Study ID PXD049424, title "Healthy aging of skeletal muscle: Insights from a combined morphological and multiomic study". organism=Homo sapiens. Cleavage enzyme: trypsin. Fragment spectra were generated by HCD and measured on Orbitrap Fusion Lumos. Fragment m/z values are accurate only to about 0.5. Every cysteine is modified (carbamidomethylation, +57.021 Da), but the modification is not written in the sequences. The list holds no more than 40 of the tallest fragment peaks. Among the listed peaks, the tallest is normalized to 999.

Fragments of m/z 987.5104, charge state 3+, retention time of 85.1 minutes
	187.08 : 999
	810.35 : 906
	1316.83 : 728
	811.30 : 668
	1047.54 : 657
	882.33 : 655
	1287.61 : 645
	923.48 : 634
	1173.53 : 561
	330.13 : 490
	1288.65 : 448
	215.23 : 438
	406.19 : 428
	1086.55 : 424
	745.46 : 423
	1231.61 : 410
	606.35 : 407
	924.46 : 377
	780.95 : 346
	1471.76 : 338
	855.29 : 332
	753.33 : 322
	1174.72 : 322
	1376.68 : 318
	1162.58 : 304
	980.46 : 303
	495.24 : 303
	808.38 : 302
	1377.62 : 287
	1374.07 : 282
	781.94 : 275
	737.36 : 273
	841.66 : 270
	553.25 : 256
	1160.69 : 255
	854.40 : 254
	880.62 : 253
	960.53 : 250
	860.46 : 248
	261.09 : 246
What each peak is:
406.19 → y(4)
606.35 → y(6) +SI
753.33 → y(7) +F
810.35 → y(8) +G
923.48 → y(9) +L
1086.55 → y(10) +Y
1173.53 → y(11) +S
1287.61 → y(12) +N
1471.76 → y(14) +AL
1374.07 → y(27)²⁺
215.23 → b(2) +TL
330.13 → b(3) +D
882.33 → b(8)
1376.68 → b(14)
745.46 → b(15)²⁺ +L
780.95 → b(16)²⁺ +A
841.66 → y(16)-H2O²⁺
737.36 → b(15)-NH3²⁺
854.40 → a(8)
187.08 → a(2) or y(2)-NH3
924.46 → y(9)+i
1288.65 → y(12)+i
1377.62 → b(14)+i
Proposed peptides: {"TLDPADRLPGPAGDLALNSYLGFSIDSGK": "90%"}
Modifications: none
Molecular formula: C131H206N34O44
Mass error: +5.6 ppm
Matched intensity: 63%
From protein: Integrin alpha-7 (ITGA7, Q13683)
Protein positions: 287-315
Taxon: Homo sapiens